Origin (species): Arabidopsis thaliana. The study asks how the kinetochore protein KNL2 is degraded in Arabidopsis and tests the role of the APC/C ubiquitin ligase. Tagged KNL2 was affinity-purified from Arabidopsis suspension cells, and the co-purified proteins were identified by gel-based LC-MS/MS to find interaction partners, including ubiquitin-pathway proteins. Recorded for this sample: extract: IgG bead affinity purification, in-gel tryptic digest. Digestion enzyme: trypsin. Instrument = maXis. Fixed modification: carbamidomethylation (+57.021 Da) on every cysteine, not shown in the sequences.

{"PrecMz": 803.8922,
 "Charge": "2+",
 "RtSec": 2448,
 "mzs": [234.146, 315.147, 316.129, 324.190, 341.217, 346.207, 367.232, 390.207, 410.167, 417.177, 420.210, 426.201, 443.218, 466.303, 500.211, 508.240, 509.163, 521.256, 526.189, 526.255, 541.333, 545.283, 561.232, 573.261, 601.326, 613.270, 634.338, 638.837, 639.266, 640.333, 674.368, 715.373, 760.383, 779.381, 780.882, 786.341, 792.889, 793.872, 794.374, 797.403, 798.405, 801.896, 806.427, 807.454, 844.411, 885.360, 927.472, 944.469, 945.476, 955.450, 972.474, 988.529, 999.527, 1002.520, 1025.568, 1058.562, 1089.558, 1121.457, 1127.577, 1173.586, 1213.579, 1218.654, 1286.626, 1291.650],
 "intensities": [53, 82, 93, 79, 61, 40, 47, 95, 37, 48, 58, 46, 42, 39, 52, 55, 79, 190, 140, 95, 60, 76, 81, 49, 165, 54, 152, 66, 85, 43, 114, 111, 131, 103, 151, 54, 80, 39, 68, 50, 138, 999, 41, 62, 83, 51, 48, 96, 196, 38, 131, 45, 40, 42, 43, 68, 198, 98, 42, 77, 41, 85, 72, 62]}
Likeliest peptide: WETTPM[+15.9949]DIAAQISK, strong
Modifications: oxidation on M6; Monoisotopic mass: 1605.7709 Da; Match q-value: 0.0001; Measured neutral mass: 1605.770 Da; Stretches of unproven order: W1-E2, P5-I12, S13-K14
Matched peaks:
y2 234.146
b2 316.129
b3 417.177
b4-H2O 500.211
y10++ 545.283
y10-CH4SO 1025.568
y10 1089.558
y11-NH3 1173.586
y12 1291.650